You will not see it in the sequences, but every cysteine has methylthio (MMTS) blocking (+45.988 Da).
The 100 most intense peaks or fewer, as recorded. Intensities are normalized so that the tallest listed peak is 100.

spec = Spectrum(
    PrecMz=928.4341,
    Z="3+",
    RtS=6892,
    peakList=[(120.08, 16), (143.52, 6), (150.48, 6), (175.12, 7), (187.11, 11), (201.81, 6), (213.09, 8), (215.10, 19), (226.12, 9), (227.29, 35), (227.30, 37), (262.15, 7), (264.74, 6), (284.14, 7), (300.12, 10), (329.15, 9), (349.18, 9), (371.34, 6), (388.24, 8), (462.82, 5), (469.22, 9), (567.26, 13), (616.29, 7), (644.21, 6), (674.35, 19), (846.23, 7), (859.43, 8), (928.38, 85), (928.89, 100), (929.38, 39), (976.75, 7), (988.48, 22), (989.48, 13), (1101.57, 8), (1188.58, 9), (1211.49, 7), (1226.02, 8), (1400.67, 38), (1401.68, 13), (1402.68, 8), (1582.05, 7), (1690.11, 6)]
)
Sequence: DVVDNPQPWNAFPDSIEANPLDSSR
Chance of being right: 0.90
Modifications: none
Elemental formula: C121H179N33O43
Monoisotopic mass: 2782.2835 Da
Precursor error: -1.1 ppm
Matched intensity: 40%
Backbone bonds with an ion: 10 of 24
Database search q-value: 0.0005
Observed mass: 2782.280 Da
Fragment matches:
| m/z | ion |
|---|---|
| 120.08 | imm(F) |
| 175.12 | y1 |
| 187.11 | a2 |
| 213.09 | int. PD |
| 215.10 | b2 |
| 226.12 | int. PQ |
| 262.15 | y2 |
| 284.14 | int. PW |
| 300.12 | int. PDS |
| 329.15 | int. VDN |
| 349.18 | y3 |
| 469.22 | int. PWNA |
| 616.29 | int. PWNAF |
| 674.35 | y6 |
| 859.43 | y8 |
| 988.48 | y9 |
| 989.48 | y9 iso1 |
| 1101.57 | y10 |
| 1188.58 | y11 |
| 1400.67 | y13 |
| 1401.68 | y13 iso1 |
| 1402.68 | y13 iso2 |

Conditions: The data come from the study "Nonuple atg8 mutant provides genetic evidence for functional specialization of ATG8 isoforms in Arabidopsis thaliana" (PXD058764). Origin (species): Arabidopsis thaliana. Sample conditions: strain: Col-0; material: seedlings, 7-day-old; extract: streptavidin pull-down of biotinylated proteins, on-bead trypsin digest. Proteins were proteolysed with trypsin. MS/MS on Orbitrap Exploris 480, fragmentation by HCD.